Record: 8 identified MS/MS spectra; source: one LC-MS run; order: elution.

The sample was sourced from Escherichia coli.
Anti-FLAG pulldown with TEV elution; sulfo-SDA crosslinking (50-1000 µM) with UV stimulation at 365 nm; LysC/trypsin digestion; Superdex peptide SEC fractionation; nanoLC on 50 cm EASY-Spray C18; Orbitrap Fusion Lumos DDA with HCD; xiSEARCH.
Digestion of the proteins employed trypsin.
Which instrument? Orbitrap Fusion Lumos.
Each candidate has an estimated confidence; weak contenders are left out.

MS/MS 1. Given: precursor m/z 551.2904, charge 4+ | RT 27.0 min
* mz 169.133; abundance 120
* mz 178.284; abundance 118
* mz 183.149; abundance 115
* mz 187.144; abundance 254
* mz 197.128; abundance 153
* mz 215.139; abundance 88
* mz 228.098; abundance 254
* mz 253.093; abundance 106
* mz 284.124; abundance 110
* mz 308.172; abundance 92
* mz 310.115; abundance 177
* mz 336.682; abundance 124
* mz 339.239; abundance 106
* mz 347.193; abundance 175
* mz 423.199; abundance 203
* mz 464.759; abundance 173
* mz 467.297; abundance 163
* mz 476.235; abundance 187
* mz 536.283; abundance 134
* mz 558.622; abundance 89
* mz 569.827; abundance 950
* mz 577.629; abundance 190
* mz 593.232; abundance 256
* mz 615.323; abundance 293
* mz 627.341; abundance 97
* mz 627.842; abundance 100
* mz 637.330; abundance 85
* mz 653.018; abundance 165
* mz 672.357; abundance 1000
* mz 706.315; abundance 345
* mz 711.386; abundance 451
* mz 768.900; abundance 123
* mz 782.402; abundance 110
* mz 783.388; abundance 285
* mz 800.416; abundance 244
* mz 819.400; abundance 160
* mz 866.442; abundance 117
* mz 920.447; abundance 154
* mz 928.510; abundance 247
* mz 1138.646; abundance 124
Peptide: GSTLLGHDPADPLKQPVEAEK
Reliability: confident
Alternative assignments: none
Precursor error: -0.1 ppm
Share of listed intensity explained: 82%
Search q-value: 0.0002
Protein: Protein YhjJ (yhjJ, P37648)
Protein positions: 184-204
Fragment ions: 347.19 = y3+ +AEK, 476.24 = y4+ +E, 672.36 = y6+ +PV, 336.68 = y6++, 800.42 = y7+ +Q, 928.51 = y8+ +K, 464.76 = y8++, 1138.65 = y10+ +PL, 569.83 = y10++, 627.34 = y11++ +D, 711.39 = y13++ +PA, 768.90 = y14++ +D, 558.62 = y15+++ +H, 577.63 = y16+++ +G, 615.32 = y17+++ +L, 653.02 = y18+++ +L, 782.40 = y7-H2O+, 783.39 = y7-NH3+, 228.10 = b3-H2O+, 169.13 = internal-PV-CO, 187.14 = internal-TL-CO, 197.13 = internal-PV, 215.14 = internal-TL, 253.09 = internal-HD, 284.12 = internal-DPA, 308.17 = internal-LGH, 310.12 = internal-GHD, 339.24 = internal-PLK, 423.20 = internal-LGHD, 467.30 = internal-PLKQ, 627.84 = y11++ isotope

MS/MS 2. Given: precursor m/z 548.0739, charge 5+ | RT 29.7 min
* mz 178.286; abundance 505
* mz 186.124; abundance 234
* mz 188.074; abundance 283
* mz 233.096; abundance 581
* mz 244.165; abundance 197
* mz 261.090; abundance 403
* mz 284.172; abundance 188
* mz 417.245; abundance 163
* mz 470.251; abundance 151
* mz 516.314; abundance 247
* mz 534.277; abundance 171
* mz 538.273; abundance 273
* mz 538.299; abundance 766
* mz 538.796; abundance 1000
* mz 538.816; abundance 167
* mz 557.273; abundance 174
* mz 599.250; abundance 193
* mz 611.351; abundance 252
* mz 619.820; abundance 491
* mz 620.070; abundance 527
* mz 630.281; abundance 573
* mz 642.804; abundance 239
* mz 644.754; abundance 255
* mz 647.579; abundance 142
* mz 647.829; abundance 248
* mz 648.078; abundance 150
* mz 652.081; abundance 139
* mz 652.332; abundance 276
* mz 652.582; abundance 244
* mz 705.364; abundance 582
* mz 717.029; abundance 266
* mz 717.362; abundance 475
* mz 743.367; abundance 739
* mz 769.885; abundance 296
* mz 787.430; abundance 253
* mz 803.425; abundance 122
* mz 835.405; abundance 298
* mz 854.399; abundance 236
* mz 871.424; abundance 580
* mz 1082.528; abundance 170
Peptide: MEAAGKPTDKPNLVC(cam)GPVQIC(cam)WHK
Reliability: fairly confident
Alternative assignments: none
Precursor error: -0.5 ppm
Share of listed intensity explained: 38%
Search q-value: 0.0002
Fragment ions: 284.17 = y2+ +HK, 470.25 = y3+ +W, 630.28 = y4+ +C(cam), 743.37 = y5+ +I, 871.42 = y6+ +Q, 534.28 = y8++ +PV, 642.80 = y10++ +C(cam)G, 717.03 = y18+++, 261.09 = b2+ +ME, 835.41 = b16++, 557.27 = b16+++, 854.40 = y6-NH3+, 233.10 = a2+, 717.36 = y18+++ isotope

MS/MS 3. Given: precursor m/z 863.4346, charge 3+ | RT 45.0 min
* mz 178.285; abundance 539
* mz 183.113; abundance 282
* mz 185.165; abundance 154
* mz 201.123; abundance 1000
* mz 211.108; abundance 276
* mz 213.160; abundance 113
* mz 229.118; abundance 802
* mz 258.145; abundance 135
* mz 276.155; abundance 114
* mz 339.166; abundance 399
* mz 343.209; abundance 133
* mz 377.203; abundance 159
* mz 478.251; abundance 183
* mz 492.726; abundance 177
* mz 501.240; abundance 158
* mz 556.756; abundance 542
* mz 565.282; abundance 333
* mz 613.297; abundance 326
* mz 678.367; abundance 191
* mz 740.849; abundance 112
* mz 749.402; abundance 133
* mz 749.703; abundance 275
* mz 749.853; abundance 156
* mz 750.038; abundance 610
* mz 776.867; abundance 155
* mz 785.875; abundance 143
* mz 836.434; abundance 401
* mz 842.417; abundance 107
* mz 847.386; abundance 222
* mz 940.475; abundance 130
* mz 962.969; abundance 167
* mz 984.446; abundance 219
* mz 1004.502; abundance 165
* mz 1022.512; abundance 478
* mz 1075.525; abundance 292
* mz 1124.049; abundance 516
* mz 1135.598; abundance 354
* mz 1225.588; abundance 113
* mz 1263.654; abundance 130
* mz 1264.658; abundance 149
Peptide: EVLPPQHNC(cam)LHQLWSALSTTEK
Reliability: confident
Alternative assignments: none
Precursor error: -1.3 ppm
Share of listed intensity explained: 65%
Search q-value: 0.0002
Protein: Transcriptional repressor MprA (mprA, P0ACS1)
Protein positions: 127-148
Fragment ions: 276.16 = y2+ +EK, 377.20 = y3+ +T, 478.25 = y4+ +T, 565.28 = y5+ +S, 678.37 = y6+ +L, 749.40 = y7+ +A, 836.43 = y8+ +S, 1022.51 = y9+ +W, 1135.60 = y10+ +L, 1263.65 = y11+ +Q, 962.97 = y16++, 1075.53 = y18++ +PQ, 1124.05 = y19++ +P, 749.70 = y19+++, 229.12 = b2+ +EV, 258.15 = y2-H2O+, 1004.50 = y9-H2O+, 211.11 = b2-H2O+, 201.12 = a2+, 185.17 = internal-VL-CO, 213.16 = internal-VL, 750.04 = y19+++ isotope, 1264.66 = y11+ isotope

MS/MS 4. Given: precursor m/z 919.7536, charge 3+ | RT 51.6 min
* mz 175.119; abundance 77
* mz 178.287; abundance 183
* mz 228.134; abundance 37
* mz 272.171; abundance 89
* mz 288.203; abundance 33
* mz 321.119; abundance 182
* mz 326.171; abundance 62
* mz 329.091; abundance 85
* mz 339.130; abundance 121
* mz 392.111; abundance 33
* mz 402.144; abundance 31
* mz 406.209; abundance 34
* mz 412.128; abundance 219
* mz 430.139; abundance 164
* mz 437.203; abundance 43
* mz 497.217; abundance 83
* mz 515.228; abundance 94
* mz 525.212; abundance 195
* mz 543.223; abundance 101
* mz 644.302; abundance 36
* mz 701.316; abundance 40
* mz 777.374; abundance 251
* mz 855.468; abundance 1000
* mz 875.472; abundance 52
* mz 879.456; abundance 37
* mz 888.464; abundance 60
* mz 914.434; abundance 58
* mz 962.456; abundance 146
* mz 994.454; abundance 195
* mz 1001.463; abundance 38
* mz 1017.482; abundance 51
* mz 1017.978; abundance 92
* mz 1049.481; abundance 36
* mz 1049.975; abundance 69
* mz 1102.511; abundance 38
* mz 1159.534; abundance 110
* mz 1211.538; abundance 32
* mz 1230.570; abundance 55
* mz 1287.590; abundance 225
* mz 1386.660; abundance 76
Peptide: (pyro)-QGC(cam)TIVQPLDM(ox)EVGAGTSHPMTC(cam)LR
Reliability: confident
Alternative assignments: none
Precursor error: -0.0 ppm
Share of listed intensity explained: 55%
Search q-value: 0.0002
Protein: Glycine--tRNA ligase alpha subunit (glyQ, P67026)
Protein positions: 23-47
Fragment ions: 175.12 = y1+ +R, 288.20 = y2+ +L, 777.37 = y6+, 914.43 = y7+ +H, 1001.46 = y8+ +S, 1102.51 = y9+ +T, 1159.53 = y10+ +G, 1230.57 = y11+ +A, 1287.59 = y12+ +G, 644.30 = y12++, 1386.66 = y13+ +V, 994.45 = y18++, 329.09 = b3+ +(pyro)-QGC(cam), 430.14 = b4+ +T, 543.22 = b5+ +I, 962.46 = y18-CH4SO++, 1049.48 = y19-H2O++, 1049.98 = y19-NH3++, 412.13 = b4-H2O+, 525.21 = b5-H2O+, 402.14 = a4+, 515.23 = a5+, 228.13 = internal-VQ, 326.17 = internal-PLD, 392.11 = internal-DM(ox)E, 701.32 = internal-PLDM(ox)EV

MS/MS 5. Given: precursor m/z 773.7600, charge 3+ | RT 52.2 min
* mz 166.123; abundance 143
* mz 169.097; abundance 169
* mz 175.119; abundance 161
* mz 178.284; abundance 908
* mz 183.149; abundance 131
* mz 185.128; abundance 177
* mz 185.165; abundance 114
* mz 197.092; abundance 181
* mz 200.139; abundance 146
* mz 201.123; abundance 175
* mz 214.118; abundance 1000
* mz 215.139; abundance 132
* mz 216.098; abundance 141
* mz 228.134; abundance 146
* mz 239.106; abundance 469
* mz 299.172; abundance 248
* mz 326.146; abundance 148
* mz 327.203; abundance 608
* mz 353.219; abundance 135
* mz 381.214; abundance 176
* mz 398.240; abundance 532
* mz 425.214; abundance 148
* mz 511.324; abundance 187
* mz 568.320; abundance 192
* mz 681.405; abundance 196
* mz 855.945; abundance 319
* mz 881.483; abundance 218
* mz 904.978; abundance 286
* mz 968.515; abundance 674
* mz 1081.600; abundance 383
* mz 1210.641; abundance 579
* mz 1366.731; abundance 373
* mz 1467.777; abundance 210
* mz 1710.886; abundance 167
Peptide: VNIAIVGGGATGVELSAELHNAVK
Reliability: confident
Alternative assignments: none
Precursor error: -0.5 ppm
Share of listed intensity explained: 67%
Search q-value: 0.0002
Protein: Type II NADH:quinone oxidoreductase (ndh, P00393)
Protein positions: 171-194
Fragment ions: 568.32 = y5+, 681.41 = y6+ +L, 881.48 = y8+ +AE, 968.52 = y9+ +S, 1081.60 = y10+ +L, 1210.64 = y11+ +E, 1366.73 = y13+ +GV, 1467.78 = y14+ +T, 904.98 = y19++, 214.12 = b2+ +VN, 327.20 = b3+ +I, 398.24 = b4+ +A, 511.32 = b5+ +I, 197.09 = b2-NH3+, 381.21 = b4-NH3+, 185.13 = internal-IA, 200.14 = internal-NI-CO, 201.12 = internal-LS, 228.13 = internal-NI, 299.17 = internal-NIA

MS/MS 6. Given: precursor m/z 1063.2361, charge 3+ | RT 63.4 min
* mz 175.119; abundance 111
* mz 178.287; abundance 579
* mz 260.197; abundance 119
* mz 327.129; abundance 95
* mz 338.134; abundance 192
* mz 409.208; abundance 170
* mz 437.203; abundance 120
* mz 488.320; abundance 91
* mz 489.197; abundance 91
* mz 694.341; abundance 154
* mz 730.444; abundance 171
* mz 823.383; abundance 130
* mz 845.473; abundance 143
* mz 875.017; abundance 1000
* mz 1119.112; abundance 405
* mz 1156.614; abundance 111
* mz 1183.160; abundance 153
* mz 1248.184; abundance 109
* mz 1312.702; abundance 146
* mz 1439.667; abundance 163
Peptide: (pyro)-QPEVKEEKPEFDPILLRPVDDLELTVR
Reliability: fairly confident
Alternative assignments: none
Precursor error: +1.6 ppm
Share of listed intensity explained: 75%
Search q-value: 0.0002
Protein: DNA-directed RNA polymerase subunit alpha (rpoA, P0A7Z6)
Protein positions: 239-265
Fragment ions: 175.12 = y1+ +R, 488.32 = y4+ +LTV, 730.44 = y6+ +LE, 845.47 = y7+ +D, 1156.61 = y10+ +PVD, 875.02 = y15++, 1119.11 = y19++, 1183.16 = y20++ +K, 338.13 = b3+ +(pyro)-QPE, 437.20 = b4+ +V, 694.34 = b6+ +KE, 823.38 = b7+ +E, 1439.67 = b12+, 409.21 = a4+, 489.20 = internal-PEFD

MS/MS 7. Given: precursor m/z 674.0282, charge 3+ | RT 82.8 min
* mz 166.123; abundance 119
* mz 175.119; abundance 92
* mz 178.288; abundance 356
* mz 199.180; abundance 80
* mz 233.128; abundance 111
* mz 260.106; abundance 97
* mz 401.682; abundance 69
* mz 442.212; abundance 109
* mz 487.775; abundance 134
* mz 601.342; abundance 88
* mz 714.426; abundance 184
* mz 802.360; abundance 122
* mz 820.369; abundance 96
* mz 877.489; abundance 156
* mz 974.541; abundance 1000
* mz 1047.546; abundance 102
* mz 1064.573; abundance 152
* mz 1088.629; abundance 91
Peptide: MQTVMQTLLPYLNQALR
Reliability: fairly confident
Alternative assignments: none
Precursor error: -0.9 ppm
Share of listed intensity explained: 66%
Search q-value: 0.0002
Protein: Uncharacterized lipoprotein YceB (yceB, P0AB26)
Protein positions: 128-144
Fragment ions: 175.12 = y1+ +R, 601.34 = y5+, 714.43 = y6+ +L, 877.49 = y7+ +Y, 974.54 = y8+ +P, 487.78 = y8++, 260.11 = b2+ +MQ, 820.37 = b7+, 442.21 = b4-H2O+, 802.36 = b7-H2O+

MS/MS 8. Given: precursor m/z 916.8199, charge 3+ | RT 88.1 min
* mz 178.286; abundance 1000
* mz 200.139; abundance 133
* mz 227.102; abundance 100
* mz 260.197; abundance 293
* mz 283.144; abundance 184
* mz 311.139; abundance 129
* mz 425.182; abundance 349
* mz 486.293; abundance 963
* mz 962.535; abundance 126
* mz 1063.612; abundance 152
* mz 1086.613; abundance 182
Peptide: YFNLPTILTTSFETGPNGPLVPELK
Reliability: fairly confident
Alternative assignments: none
Precursor error: -1.6 ppm
Share of listed intensity explained: 64%
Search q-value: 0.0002
Protein: Probable hydrolase YcaC (ycaC, P21367)
Protein positions: 49-73
Fragment ions: 260.20 = y2+ +LK, 486.29 = y4+ +PE, 1063.61 = y10+, 311.14 = b2+ +YF, 425.18 = b3+ +N, 962.54 = b8+, 283.14 = a2+, 227.10 = internal-PE